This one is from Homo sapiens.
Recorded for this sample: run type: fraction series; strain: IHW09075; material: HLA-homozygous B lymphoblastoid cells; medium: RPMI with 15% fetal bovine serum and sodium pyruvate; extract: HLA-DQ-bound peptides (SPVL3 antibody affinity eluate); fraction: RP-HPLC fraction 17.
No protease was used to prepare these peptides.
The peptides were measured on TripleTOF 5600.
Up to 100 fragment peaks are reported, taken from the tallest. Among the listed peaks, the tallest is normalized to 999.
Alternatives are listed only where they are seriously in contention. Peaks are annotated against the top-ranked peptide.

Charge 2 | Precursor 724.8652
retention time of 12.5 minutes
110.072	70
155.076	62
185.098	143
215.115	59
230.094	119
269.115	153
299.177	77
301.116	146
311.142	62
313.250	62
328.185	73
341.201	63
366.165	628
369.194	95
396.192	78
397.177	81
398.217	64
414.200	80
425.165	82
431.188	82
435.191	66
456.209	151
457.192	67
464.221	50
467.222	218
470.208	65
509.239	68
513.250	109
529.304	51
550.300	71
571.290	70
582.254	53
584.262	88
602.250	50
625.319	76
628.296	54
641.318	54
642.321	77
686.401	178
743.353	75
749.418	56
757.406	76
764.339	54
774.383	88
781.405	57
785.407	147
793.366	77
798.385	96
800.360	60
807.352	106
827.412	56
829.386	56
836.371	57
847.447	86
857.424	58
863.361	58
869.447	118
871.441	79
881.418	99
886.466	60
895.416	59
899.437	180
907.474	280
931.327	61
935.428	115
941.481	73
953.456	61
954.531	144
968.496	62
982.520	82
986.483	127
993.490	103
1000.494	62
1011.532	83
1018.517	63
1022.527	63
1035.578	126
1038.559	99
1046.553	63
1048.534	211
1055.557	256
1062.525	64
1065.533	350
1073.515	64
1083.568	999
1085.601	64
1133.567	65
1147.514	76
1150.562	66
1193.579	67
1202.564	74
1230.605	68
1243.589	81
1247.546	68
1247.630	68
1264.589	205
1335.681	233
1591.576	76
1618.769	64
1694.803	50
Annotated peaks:
269.115: y(2)
299.177: b(3)
301.116: internal AND
366.165: y(3)
396.192: b(4)-H2O
397.177: b(4)-NH3
414.200: b(4)
467.222: y(4)
582.254: b(6)-NH3
625.319: b(12)-H2O^2
869.447: b(8)
907.474: y(8)
954.531: a(9)
982.520: b(9)
1018.517: y(9)-NH3
1065.533: b(10)-H2O
1083.568: b(10)
1133.567: y(10)-NH3
1150.562: y(10)
1247.546: y(11)-NH3
1264.589: y(11)
1335.681: y(12)
Match: IANDQGNRITPSY [high]
PTMs: none
Molecular formula: C61H97N19O22
Error: +7.1 ppm
Matched intensity: 40%
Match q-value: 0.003
Source protein: Endoplasmic reticulum chaperone BiP (HSPA5, P11021)
Taxon: Homo sapiens